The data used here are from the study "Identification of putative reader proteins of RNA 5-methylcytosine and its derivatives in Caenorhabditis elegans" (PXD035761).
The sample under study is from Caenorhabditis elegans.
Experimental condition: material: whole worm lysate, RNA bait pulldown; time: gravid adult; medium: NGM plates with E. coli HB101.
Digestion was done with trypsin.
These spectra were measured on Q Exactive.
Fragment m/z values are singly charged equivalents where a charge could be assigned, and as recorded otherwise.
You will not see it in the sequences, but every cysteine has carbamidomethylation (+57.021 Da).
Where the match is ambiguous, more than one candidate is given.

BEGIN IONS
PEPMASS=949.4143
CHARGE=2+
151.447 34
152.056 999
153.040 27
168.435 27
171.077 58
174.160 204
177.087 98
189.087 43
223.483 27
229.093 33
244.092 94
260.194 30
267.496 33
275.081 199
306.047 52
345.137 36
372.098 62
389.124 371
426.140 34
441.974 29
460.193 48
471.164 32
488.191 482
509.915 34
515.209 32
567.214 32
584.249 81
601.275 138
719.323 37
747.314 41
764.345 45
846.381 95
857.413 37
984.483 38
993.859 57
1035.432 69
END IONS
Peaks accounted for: 171.077 is internal-TS-18 | 177.087 is y2 | 189.087 is internal-TS | 229.093 is internal-NN | 244.092 is internal-EN | 275.081 is b2 | 372.098 is b3-17 | 389.124 is b3 | 471.164 is b4-17 | 488.191 is b4 | 584.249 is b5-17 | 601.275 is b5 | 747.314 is b6-17 | 764.345 is b6 | 846.381 is b7-17 | 1035.432 is y11
Ranked matches:
  CNNVLYVGGVDGENETSA - 90%
Formula: C77H120N22O32S
Calculated mass: 1896.8160 Da
Bonds covered: 7 of 17
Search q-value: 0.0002
From protein: Probable small nuclear ribonucleoprotein F (snr-5, P34659)
Measured neutral mass: 1896.814 Da
Order not fixed by the main ion series: C1-N2, G8-T16, S17-A18